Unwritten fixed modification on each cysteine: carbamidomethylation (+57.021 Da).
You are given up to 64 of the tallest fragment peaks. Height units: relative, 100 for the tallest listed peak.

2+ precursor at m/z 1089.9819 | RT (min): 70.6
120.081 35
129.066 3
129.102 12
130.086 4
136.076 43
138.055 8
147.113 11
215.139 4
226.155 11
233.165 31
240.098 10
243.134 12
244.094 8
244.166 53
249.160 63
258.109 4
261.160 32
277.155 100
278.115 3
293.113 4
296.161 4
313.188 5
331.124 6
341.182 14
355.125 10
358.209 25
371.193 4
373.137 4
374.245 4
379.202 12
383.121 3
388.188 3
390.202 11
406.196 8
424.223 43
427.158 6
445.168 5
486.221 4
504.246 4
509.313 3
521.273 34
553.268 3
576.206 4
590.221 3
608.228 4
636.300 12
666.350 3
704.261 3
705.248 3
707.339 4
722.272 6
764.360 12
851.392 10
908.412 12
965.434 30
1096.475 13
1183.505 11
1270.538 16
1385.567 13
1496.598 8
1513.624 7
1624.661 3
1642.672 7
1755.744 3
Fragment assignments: [(147.113, "y1 +K"), (244.166, "y2 +P"), (358.209, "y3 +N"), (521.273, "y4 +Y"), (636.300, "y5 +D"), (707.339, "y6 +A"), (764.360, "y7 +G"), (851.392, "y8 +S"), (908.412, "y9 +G"), (965.434, "y10 +G"), (1096.475, "y11 +M"), (1183.505, "y12 +S"), (1270.538, "y13 +S"), (1385.567, "y14 +D"), (1513.624, "y15 +Q"), (1642.672, "y16 +E"), (1755.744, "y17 +L"), (277.155, "b2 +YL"), (424.223, "b3 +F"), (666.350, "b5 +LE"), (129.102, "y1-18"), (130.086, "y1-17"), (226.155, "y2-18"), (341.182, "y3-17"), (504.246, "y4-17"), (1496.598, "y15-17"), (1624.661, "y16-18"), (249.160, "a2"), (129.066, "int(GA)"), (215.139, "int(LE-28)"), (233.165, "int(LF-28)"), (240.098, "int(EQ-18)"), (243.134, "int(LE)"), (244.094, "int(QD)"), (258.109, "int(EQ)"), (261.160, "int(LF)"), (278.115, "int(YN)"), (331.124, "int(QDS)"), (355.125, "int(EQD-18)"), (371.193, "int(LEQ)"), (373.137, "int(EQD)"), (374.245, "int(LFL)"), (390.202, "int(FLE)"), (486.221, "int(LEQD)"), (120.081, "Imm-F"), (136.076, "Imm-Y")]
Leading candidate: YLFLEQDSSMGGSGADYNPK 0.90
Modified residues: none
Chemical formula: C95H139N23O34S
Calculated mass: 2177.9575 Da
Error: -3.8 ppm
Explained intensity: 90%
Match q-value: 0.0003
From protein: Conserved domain protein (TDE_2566, Q73JZ9)
Position in protein: 134-153
Taxon: Treponema denticola
Observed mass: 2177.949 Da

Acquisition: Sample organism: Treponema denticola ATCC 35405. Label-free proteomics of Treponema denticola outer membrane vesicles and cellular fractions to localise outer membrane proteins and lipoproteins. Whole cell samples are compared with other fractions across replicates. Experimental condition: strain: ATCC 35405. The sample was digested using trypsin. Spectra were recorded on Q Exactive using HCD fragmentation.